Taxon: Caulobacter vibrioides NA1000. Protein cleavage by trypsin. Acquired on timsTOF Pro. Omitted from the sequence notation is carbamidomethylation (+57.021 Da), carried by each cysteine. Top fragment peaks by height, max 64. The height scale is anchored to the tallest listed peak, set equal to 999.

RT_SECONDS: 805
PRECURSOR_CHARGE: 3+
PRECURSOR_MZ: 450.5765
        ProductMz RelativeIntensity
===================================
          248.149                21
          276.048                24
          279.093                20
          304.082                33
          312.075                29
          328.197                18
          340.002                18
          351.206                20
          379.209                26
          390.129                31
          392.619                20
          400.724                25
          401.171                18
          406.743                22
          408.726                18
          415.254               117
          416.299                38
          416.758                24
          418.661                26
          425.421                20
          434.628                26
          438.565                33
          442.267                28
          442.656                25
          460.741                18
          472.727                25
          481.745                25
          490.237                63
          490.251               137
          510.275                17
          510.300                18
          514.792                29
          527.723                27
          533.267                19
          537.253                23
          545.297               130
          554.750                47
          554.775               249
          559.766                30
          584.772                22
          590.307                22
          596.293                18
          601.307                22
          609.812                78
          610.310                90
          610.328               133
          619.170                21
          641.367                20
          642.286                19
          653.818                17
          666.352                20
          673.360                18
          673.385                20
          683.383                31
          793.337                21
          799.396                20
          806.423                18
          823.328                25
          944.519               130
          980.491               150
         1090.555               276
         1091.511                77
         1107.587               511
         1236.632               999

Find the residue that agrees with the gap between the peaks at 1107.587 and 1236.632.
Peak-to-peak difference 129.045; matches glutamate (E), residue mass 129.043.

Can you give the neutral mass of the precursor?
Using (m/z − 1.00728) × 3, the mass is 1348.708 Da.

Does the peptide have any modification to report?
Nope.

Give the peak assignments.
416.299 y3 +LRK
415.254 y6^2+ +REQ
944.519 y7 +D
1107.587 y8 +Y
1236.632 y9 +E
328.197 y5-H2O^2+
406.743 y6-NH3^2+
1090.555 y8-NH3
545.297 y8-H2O^2+
609.812 y9-H2O^2+
610.310 y9-NH3^2+

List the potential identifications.
IEYDREQLRK [highly likely, 95%]